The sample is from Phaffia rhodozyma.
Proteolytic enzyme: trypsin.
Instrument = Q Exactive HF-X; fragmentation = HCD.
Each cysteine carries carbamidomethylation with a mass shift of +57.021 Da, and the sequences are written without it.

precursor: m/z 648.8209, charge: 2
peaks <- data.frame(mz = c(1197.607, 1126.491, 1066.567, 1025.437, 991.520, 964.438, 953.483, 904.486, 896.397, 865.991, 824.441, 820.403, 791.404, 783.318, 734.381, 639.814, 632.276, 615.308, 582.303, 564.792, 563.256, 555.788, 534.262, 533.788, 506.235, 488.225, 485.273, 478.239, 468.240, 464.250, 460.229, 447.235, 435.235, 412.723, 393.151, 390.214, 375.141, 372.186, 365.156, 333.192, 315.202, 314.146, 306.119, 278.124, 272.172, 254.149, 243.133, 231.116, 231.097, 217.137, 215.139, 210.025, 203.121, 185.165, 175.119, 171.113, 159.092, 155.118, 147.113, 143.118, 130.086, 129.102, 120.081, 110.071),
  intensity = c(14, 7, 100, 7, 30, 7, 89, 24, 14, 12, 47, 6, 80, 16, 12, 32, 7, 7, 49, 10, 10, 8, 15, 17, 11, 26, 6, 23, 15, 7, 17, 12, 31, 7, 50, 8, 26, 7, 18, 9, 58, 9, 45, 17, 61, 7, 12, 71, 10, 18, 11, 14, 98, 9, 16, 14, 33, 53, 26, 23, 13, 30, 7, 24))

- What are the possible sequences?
  - [Gln->pyro-Glu]-QGHSIGSLSGGWK: almost certain, 99%

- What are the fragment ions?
  110.071 immonium H; 129.102 y1-18; 130.086 y1-17; 147.113 y1; 159.092 immonium W; 278.124 a3; 306.119 b3; 333.192 y2; 365.156 a4; 375.141 b4-18; 390.214 y3; 393.151 b4; 447.235 y4; 478.239 a5; 488.225 b5-18; 506.235 b5; 534.262 y5; 555.788 y11-18^2; 563.256 b6; 564.792 y11^2; 632.276 b7-18; 639.814 precursor-18^2; 734.381 y7; 791.404 y8; 904.486 y9; 964.438 b11; 991.520 y10

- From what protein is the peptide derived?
  Elongation factor 3 (A0A0F7SH72), residues 540 to 552.